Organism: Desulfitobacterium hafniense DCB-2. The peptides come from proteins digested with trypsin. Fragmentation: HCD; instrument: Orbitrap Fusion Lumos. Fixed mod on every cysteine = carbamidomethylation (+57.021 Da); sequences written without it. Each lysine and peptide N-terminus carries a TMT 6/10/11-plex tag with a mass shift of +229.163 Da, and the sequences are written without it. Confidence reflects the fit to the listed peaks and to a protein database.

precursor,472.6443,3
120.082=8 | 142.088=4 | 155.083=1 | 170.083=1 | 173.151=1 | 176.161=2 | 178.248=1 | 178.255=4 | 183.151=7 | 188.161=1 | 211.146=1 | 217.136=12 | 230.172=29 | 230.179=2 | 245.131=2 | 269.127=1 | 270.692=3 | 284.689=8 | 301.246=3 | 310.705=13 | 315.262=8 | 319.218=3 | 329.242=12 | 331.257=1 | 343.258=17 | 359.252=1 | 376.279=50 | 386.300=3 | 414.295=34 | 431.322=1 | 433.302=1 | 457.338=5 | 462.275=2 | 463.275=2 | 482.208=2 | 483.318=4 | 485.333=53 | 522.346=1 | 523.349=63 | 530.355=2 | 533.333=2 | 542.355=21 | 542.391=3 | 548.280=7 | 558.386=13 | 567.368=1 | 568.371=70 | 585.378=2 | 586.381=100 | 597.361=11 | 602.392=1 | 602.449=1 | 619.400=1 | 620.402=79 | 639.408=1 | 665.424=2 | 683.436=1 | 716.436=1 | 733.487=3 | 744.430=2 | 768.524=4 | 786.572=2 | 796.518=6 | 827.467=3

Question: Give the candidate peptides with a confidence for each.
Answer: LAATPLPFK (0.99)

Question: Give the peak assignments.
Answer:
376.279: y1
523.349: y2
620.402: y3
310.705: y3^2
733.487: y4
343.258: b1
414.295: b2
485.333: b3
586.381: b4
683.436: b5
796.518: b6
359.252: y1-NH3
602.392: y3-H2O
568.371: b4-H2O
665.424: b5-H2O
315.262: a1
386.300: a2
457.338: a3
558.386: a4
768.524: a6
183.151: int(PL-CO)
211.146: int(PL)
217.136: int(PF-CO)
245.131: int(PF)
120.082: Imm-F
230.172: cleaved tag